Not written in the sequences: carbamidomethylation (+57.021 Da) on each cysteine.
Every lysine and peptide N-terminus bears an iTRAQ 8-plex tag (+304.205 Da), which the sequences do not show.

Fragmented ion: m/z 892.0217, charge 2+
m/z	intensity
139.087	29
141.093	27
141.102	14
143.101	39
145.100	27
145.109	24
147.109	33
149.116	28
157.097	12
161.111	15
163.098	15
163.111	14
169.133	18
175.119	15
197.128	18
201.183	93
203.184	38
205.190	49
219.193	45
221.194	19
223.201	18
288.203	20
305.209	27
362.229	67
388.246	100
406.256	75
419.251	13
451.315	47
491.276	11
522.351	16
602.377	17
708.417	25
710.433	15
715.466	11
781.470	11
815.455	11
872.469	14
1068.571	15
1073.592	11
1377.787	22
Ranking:
1. TPVLSAEASTAK - confident, 99%
Precursor mass error: -3.4 ppm; Share of listed intensity explained: 25%; Backbone bonds with an ion: 8 of 11; Taxon: Homo sapiens
Ions assigned:
* 451.315 = y1
* 522.351 = y2
* 710.433 = y4
* 781.470 = y5
* 491.276 = y7(2+)
* 1068.571 = y8
* 1377.787 = y11
* 406.256 = b1
* 602.377 = b3
* 715.466 = b4
* 1073.592 = b8
* 305.209 = intact tag

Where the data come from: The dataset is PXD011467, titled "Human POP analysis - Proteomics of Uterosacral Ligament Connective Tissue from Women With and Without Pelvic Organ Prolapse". Sample: Homo sapiens. Sample details: material: uterosacral ligament connective tissue. The enzyme used for digestion was trypsin. Spectra were acquired on Q Exactive.